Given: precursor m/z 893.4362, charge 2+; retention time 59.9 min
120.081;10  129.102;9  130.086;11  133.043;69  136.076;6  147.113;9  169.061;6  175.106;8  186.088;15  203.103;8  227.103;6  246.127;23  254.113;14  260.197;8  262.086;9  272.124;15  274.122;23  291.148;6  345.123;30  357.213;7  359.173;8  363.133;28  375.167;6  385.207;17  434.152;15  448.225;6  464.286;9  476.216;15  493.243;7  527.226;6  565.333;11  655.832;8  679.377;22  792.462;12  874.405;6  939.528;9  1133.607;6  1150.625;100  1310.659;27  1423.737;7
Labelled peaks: y1 147.113 | y2 260.197 | y4 464.286 | y5 565.333 | y6 679.377 | y7 792.462 | y8 939.528 | y10 1150.625 | y11 1310.659 | y11++ 655.832 | y12 1423.737 | b2 203.103 | b3 363.133 | b4 476.216 | y1-H2O 129.102 | y1-NH3 130.086 | y10-NH3 1133.607 | b3-H2O 345.123 | a2 175.106 | a4 448.225 | internal C[Carbamidomethyl]L-CO 246.127 | internal TC[Carbamidomethyl] 262.086 | internal C[Carbamidomethyl]L 274.122 | internal PNF 359.173 | internal TC[Carbamidomethyl]L 375.167 | internal C[Carbamidomethyl]LC[Carbamidomethyl] 434.152 | imm. F 120.081 | imm. C(cam) 133.043
Top candidate: TTC[Carbamidomethyl]LC[Carbamidomethyl]PNFINTGFIK
Conf.: almost certain
Modified residues: carbamidomethylation on C3 and carbamidomethylation on C5; Elemental formula: C79H124N20O23S2; Theoretical neutral mass: 1784.8590 Da; Mass error: -0.6 ppm; Bond coverage: 11 of 14; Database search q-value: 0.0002; Protein: Estradiol 17-beta-dehydrogenase 11 (HSD17B11, A0ABI7YRL8); Organism: Felis catus

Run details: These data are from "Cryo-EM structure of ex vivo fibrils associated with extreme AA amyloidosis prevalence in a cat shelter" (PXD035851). The sample was taken from Felis catus. Recorded for this sample: strain: domestic short hair; material: kidney; health: AA amyloidosis with renal failure; setting: animal shelter. Enzyme: trypsin. Mass spectrometer Q Exactive, fragmentation HCD.